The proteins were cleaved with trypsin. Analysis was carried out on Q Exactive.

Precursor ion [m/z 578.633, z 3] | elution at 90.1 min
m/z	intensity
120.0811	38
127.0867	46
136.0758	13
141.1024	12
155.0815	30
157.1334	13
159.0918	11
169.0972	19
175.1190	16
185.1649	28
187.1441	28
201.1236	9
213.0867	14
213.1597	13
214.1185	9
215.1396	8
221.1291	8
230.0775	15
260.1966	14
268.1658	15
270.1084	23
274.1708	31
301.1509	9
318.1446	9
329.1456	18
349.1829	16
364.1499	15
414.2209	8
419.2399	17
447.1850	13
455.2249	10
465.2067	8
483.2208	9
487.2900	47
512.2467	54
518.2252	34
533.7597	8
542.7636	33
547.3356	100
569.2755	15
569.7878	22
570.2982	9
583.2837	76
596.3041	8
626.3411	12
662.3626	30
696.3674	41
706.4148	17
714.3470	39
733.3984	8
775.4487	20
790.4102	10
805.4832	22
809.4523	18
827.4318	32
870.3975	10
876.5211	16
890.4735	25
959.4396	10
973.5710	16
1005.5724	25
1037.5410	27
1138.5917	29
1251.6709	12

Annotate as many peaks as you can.
547.3356 -> y4; 274.1708 -> y4++; 662.3626 -> y5; 775.4487 -> y6; 890.4735 -> y7; 1037.5410 -> y8; 1138.5917 -> y9; 1251.6709 -> y10; 626.3411 -> y10++; 790.4102 -> y14++; 155.0815 -> b2; 270.1084 -> b3; 483.2208 -> b6; 596.3041 -> b7; 959.4396 -> b10; 465.2067 -> b6-H2O; 127.0867 -> a2; 455.2249 -> a6; 214.1185 -> int GGV; 230.0775 -> int DGG; 329.1456 -> int DGGV; 364.1499 -> int TFD; 120.0811 -> Imm-F

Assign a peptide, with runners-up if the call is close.
GPDGGVITFDIDPFRK
Confidence in the match: 0.99
Apparently also in the isolation window: LAPAVAFIDLK, charge 2, m/z 579.35; its peaks: 260.1966 -> y2; 706.4148 -> y6; 805.4832 -> y7; 876.5211 -> y8; 973.5710 -> y9